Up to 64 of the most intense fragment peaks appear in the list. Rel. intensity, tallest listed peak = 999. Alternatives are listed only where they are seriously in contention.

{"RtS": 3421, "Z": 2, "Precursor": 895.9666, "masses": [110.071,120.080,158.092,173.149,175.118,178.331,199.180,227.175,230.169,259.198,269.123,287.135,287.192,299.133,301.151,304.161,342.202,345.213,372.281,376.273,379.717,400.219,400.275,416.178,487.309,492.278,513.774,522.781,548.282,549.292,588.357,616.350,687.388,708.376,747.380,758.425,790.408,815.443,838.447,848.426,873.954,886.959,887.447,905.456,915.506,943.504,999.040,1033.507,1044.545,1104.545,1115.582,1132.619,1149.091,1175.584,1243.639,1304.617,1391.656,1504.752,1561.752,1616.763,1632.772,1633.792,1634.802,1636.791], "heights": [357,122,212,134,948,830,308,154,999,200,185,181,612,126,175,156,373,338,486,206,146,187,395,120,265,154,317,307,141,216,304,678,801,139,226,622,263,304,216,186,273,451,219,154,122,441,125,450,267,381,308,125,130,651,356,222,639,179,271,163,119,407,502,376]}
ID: [+229.1629]-GLSEAAGQTAQMLER [99%]
Molecular formula: C71[13C]4H128N21[15N]O26S
Theoretical neutral mass: 1789.9195 Da
Error: -0.5 ppm
Intensity explained: 63%
Cleavages seen: 13 of 14
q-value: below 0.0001
Protein match: Chromosome-associated kinesin KIF4A (KIF4A, O95239)
Location: 405-419
Protein's organism: Homo sapiens
Precursor neutral mass: 1789.919 Da
Order not fixed by the main ion series: M12-L13
Labelled peaks: 175.118 -> y1, 304.161 -> y2, 548.282 -> y4, 747.380 -> y6, 848.426 -> y7, 1033.507 -> y9, 1104.545 -> y10, 1175.584 -> y11, 1304.617 -> y12, 1391.656 -> y13, 1504.752 -> y14, 287.192 -> b1, 400.275 -> b2, 487.309 -> b3, 616.350 -> b4, 687.388 -> b5, 758.425 -> b6, 815.443 -> b7, 943.504 -> b8, 1044.545 -> b9, 1115.582 -> b10, 1243.639 -> b11, 158.092 -> y1-NH3, 287.135 -> y2-NH3, 400.219 -> y3-NH3, 259.198 -> a1, 372.281 -> a2, 588.357 -> a4, 915.506 -> a8, 886.959 -> prec-H2O++, 887.447 -> prec-NH3++, 301.151 -> QTA internal, 230.169 -> whole tag

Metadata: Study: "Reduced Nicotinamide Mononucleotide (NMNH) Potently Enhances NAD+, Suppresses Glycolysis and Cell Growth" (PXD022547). Source species: Homo sapiens. Conditions of this sample: material: cultured cells. Digest: trypsin. Spectra were acquired by HCD fragmentation; the instrument was Orbitrap Fusion Lumos.